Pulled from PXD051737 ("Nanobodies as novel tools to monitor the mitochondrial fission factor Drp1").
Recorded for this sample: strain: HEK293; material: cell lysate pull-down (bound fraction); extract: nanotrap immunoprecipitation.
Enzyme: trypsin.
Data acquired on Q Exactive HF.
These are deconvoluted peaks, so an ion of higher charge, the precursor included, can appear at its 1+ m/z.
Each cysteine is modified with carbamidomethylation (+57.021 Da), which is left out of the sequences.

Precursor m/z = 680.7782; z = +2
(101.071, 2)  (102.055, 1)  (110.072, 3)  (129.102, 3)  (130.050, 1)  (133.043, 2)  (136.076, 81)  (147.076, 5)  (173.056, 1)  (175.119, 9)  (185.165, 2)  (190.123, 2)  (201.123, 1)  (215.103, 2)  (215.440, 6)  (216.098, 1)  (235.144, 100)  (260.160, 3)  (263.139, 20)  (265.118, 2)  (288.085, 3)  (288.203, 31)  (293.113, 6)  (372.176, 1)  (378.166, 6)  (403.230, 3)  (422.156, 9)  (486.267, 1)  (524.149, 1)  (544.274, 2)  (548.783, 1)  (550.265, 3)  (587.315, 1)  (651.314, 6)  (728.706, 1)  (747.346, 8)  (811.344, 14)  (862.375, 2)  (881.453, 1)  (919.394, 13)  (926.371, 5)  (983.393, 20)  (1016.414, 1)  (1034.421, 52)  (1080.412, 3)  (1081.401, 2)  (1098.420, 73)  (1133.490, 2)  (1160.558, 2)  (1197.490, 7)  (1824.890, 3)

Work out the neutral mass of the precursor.
1359.542 Da = 2 × (m/z − 1.00728).

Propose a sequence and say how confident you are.
YVDGDCTM(ox)DIR 0.99

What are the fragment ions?
- 175.119: y1 +R
- 288.203: y2 +I
- 403.230: y3 +D
- 550.265: y4 +M(ox)
- 651.314: y5 +T
- 811.344: y6 +C
- 926.371: y7 +D
- 983.393: y8 +G
- 1098.420: y9 +D
- 1197.490: y10 +V
- 263.139: b2 +YV
- 378.166: b3 +D
- 486.267: y4-CH4SO
- 587.315: y5-CH4SO
- 747.346: y6-CH4SO
- 862.375: y7-CH4SO
- 919.394: y8-CH4SO
- 1034.421: y9-CH4SO
- 1080.412: y9-H2O
- 1081.401: y9-NH3
- 1133.490: y10-CH4SO
- 235.144: a2
- 173.056: DG internal
- 215.103: VD internal
- 288.085: DGD internal
- 524.149: DCTM(ox) internal
- 133.043: immonium C(cam)
- 136.076: immonium Y